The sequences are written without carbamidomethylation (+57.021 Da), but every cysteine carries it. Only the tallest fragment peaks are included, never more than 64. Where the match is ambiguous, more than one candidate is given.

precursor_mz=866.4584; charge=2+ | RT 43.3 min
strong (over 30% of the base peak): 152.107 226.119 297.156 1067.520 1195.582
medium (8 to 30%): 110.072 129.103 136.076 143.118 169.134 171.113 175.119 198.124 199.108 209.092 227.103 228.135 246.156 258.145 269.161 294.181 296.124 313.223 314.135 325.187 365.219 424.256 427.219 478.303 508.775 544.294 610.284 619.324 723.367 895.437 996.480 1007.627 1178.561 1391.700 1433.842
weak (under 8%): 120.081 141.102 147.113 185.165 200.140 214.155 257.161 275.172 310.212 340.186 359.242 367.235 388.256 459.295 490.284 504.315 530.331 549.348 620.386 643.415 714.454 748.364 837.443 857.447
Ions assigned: y(1) = 175.119, y(2) = 246.156, y(3) = 359.242, y(4) = 490.284, y(5) = 619.324, y(6) = 748.364, y(7) = 895.437, y(8) = 996.480, y(9) = 1067.520, y(10) = 1195.582, y(11) = 1391.700, b(2) = 171.113, b(3) = 228.135, y(10)-17 = 1178.561, a(2) = 143.118, a(3) = 200.140, precursor-18^2 = 857.447, int GIK[Crotonyl] = 367.235, int GGIK[Crotonyl] = 424.256, imm. F = 120.081
Call: IGGIK[Crotonyl]QATFEEMIAR - 0.90
Mods: crotonylation on K5 | Elemental formula: C77H126N20O23S | Precursor error: -0.2 ppm | Matched intensity: 30% | Bonds covered: 13 of 14 | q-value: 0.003 | From protein: Large ribosomal subunit protein uL13 (rplM, P0AA12) | Neutral mass: 1730.902 Da | Specificity: one end was not made by the enzyme | Residues whose order the peaks leave open: I1-G2

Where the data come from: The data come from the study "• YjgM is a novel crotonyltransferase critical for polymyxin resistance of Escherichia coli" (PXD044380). The sample was sourced from Escherichia coli. Recorded for this sample: material: whole-cell protein; genotype: wild type; extract: crotonyl-lysine peptide enrichment. Proteins were proteolysed with trypsin. Mass spectrometer Q Exactive, fragmentation HCD.